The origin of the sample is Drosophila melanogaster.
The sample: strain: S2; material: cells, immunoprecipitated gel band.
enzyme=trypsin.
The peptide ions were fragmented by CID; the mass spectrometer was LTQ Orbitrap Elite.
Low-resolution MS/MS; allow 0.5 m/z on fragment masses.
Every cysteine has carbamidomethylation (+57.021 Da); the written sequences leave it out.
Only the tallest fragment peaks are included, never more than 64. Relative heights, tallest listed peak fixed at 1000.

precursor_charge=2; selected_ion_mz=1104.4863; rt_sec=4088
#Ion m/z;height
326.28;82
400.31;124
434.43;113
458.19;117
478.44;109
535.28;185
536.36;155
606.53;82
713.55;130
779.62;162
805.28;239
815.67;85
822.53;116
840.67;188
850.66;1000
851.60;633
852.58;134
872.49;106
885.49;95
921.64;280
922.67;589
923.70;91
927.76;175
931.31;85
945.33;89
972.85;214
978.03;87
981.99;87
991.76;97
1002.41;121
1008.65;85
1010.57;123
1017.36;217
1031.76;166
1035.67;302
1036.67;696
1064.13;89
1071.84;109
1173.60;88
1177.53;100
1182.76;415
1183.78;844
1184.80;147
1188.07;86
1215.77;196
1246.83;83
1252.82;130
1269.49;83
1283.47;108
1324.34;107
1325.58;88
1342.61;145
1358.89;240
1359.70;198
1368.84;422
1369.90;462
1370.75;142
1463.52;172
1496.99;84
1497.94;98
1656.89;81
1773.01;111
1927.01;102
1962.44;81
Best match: SCSTFEQWFNAPFATTGEK (99%)
Modified residues: only the fixed ones | Theoretical neutral mass: 2206.9630 Da | Error: -2.2 ppm | Explained intensity: 32% | Source protein: ATP-dependent helicase brm (brm, P25439) | Organism: Drosophila melanogaster
Peak annotations: y4 at 434.43 | y6 at 606.53 | b7-H2O at 822.53 | y8 at 850.66 | y8 13C at 851.60 | y9 at 921.64 | b8-H2O at 1008.65 | y10 at 1035.67 | b9 at 1173.60 | y11 at 1182.76 | y12 at 1368.84 | y13 at 1496.99 | y13 13C at 1497.94 | b14-NH3 at 1656.89 | y15 at 1773.01